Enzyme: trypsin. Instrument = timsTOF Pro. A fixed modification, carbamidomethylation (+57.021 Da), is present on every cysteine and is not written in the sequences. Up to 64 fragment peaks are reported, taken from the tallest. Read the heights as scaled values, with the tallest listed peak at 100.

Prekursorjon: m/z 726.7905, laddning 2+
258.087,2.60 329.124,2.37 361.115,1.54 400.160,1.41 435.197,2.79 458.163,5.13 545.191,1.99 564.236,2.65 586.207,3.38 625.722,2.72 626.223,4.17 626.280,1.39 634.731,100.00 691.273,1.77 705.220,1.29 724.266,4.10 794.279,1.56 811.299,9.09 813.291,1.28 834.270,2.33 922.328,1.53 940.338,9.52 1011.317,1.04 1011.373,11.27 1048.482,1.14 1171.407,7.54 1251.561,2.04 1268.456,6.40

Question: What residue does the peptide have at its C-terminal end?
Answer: The residue is lysine (K).

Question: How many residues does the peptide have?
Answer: Residue count: 12.

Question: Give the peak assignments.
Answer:
ion	m/z
int PC	258.087
int PCA	329.124
int CAE	361.115
y3	435.197
int PCAE	458.163
y4	564.236
y9^2+	586.207
y10-18^2+	625.722
y10-17^2+	626.223
y10^2+	634.731
y11^2+	691.273
int PCAESC	705.220
y5	724.266
y6	811.299
y7-18	922.328
y7	940.338
y8	1011.373
y9	1171.407
y10	1268.456

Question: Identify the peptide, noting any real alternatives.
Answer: {"ALPCAESCECQK": "high"}

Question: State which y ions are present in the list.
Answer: y3, y4, y5, y6, y7, y8, y9, y10 and y11.

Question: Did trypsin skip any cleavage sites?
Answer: The peptide contains none.